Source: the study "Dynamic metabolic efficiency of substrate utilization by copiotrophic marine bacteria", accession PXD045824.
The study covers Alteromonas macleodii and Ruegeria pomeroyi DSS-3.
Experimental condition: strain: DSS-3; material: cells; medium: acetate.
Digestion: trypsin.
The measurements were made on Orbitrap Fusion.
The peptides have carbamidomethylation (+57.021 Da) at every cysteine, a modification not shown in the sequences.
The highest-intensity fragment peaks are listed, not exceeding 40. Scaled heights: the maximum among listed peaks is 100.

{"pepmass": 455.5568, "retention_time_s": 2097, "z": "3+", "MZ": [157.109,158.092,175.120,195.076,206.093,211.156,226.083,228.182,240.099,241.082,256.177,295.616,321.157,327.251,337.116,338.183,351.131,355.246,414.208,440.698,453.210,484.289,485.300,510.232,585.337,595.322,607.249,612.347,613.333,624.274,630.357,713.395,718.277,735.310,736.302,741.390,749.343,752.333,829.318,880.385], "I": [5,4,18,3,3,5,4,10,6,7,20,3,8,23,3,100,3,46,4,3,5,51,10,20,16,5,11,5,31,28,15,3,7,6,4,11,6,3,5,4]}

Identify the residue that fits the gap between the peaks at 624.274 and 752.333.
The gap is 128.059, which matches glutamine (Q), residue mass 128.059.

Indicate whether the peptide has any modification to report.
Modifications to report: none.

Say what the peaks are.
y2	338.183
b4	484.289
b3	355.246
b5	613.333
y5	624.274
a3	327.251
b2	256.177
y4	510.232
y1	175.120
a5	585.337
b6	741.390
y5-NH3	607.249
a2	228.182
y2-NH3	321.157
y6-NH3	735.310
y1-H2O	157.109
y3	453.210
b5-H2O	595.322
y1-NH3	158.092
a6	713.395
y6	752.333

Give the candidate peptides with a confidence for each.
1. RVVEEQNGDYR	0.99

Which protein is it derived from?
Transcriptional regulator, GntR family (SPO1369, Q5LTP4, Ruegeria pomeroyi), residues 88 to 98.